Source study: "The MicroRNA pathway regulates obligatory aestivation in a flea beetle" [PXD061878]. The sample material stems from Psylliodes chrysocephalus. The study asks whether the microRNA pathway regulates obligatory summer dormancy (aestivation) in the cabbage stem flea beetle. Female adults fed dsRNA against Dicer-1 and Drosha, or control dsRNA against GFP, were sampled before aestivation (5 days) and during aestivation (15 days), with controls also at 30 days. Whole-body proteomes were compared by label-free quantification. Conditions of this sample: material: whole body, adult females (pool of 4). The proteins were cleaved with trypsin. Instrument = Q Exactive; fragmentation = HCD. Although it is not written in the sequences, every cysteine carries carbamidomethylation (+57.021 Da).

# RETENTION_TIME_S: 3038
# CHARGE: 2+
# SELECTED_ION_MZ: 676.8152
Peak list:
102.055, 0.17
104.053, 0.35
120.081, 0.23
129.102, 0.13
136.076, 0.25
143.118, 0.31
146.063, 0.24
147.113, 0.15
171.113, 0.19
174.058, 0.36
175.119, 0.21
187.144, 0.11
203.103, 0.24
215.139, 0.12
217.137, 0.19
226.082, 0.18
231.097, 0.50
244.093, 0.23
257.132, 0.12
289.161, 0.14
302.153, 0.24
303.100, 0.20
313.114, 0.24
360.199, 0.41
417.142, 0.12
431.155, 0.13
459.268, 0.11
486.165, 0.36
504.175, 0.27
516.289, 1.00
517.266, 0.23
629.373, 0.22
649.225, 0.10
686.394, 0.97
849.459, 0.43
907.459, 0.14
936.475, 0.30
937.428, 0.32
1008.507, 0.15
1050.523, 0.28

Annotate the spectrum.
y1+ 175.119 | y2+ 289.161 | y3+ 360.199 | y4+ 459.268 | y5+ 516.289 | y6+ 629.373 | y7+ 686.394 | y8+ 849.459 | y10+ 1050.523 | b1+ 174.058 | b2+ 303.100 | b3+ 417.142 | b4+ 504.175 | b4-H2O+ 486.165 | b5-H2O+ 649.225 | a1+ 146.063 | internal GI-CO 143.118 | internal GI 171.113 | internal EN-H2O 226.082 | internal EN 244.093 | imm(E) 102.055 | imm(M) 104.053 | imm(Y) 136.076

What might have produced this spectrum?
1. [Acetyl]-MENSYGIGVANR (0.99)

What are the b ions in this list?
b1, b2, b3 and b4.